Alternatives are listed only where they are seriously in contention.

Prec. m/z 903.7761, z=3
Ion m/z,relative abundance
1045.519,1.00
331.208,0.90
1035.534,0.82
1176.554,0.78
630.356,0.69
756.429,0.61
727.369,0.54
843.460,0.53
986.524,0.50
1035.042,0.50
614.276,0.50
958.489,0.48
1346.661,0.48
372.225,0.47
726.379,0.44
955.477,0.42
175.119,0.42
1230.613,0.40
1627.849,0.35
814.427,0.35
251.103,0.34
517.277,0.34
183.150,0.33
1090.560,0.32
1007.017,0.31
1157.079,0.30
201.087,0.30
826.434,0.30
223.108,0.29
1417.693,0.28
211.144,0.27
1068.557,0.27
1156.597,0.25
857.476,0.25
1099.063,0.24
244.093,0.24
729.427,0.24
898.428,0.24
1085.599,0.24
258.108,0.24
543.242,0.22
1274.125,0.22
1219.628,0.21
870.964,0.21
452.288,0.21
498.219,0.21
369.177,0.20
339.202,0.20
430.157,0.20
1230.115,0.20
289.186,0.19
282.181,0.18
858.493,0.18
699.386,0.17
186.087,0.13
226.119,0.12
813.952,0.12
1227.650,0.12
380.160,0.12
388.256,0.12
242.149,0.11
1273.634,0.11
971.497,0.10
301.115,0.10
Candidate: YSFDQGAEADRLEAAVEQVLADGVR - secure, 99%
Formula: C116H181N33O42
Monoisotopic mass: 2708.3042 Da
Intensity explained: 38%
Backbone bonds with an ion: 15 of 24
Protein's organism: Ruegeria pomeroyi
Measured neutral mass: 2708.306 Da
Assignments:
y1 175.119
a2 223.108
int(AAV) 242.149
int(ADG) 244.093
b2 251.103
int(GAE) 258.108
int(DQG) 301.115
y3 331.208
b3-H2O 380.160
y5 517.277
y6 630.356
y7 729.427
y8 857.476
y16^2 870.964
y9 986.524
y20^2 1035.042
y10-NH3 1068.557
y10 1085.599
y21-NH3^2 1090.560
y21^2 1099.063
y22^2 1156.597
y12 1227.650
y23^2 1230.115
y23^2 M+1 1230.613
y24^2 1273.634
y24^2 M+1 1274.125

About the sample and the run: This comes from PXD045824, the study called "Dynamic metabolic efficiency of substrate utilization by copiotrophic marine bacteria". Species in the dataset: Alteromonas macleodii and Ruegeria pomeroyi DSS-3. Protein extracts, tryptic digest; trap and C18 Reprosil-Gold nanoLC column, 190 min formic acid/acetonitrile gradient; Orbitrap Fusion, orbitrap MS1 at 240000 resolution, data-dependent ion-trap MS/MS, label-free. Proteolysis: trypsin. Source instrument: Orbitrap Fusion.